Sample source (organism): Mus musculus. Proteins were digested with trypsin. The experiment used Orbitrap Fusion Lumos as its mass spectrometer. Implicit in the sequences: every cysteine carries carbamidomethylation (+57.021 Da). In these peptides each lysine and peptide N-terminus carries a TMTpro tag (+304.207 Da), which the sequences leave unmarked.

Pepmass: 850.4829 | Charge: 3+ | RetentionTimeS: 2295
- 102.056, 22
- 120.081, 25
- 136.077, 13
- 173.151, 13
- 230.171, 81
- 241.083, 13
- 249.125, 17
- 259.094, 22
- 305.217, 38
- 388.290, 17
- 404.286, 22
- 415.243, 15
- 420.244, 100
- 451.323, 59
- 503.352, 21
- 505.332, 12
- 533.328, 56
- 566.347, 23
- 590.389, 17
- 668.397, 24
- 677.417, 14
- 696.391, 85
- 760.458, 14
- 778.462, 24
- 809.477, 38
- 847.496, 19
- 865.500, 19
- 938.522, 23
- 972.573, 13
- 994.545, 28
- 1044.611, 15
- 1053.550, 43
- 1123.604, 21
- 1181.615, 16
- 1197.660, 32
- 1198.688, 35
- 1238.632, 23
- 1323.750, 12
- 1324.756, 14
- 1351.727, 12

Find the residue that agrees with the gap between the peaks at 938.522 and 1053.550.
Observed difference: 115.028. Matching residue: aspartate (D). Residue mass: 115.027.

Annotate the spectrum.
451.32 [y1 +K]; 566.35 [y2 +D]; 420.24 [b1 +D]; 533.33 [b2 +L]; 696.39 [b3 +Y]; 809.48 [b4 +L]; 938.52 [b5 +E]; 1053.55 [b6 +D]; 1181.62 [b7 +Q]; 1238.63 [b8 +G]; 1351.73 [b9 +L]; 505.33 [a2]; 668.40 [a3]; 102.06 [imm E]; 136.08 [imm Y]; 305.22 [intact tag]

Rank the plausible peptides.
DLYLEDQGLAEKDK (prob. 0.99)

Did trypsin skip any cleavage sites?
1, on the C-terminal side of K12.

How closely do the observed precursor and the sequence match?
Computed m/z 850.4808, giving +2.5 ppm error.

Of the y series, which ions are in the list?
y1 and y2.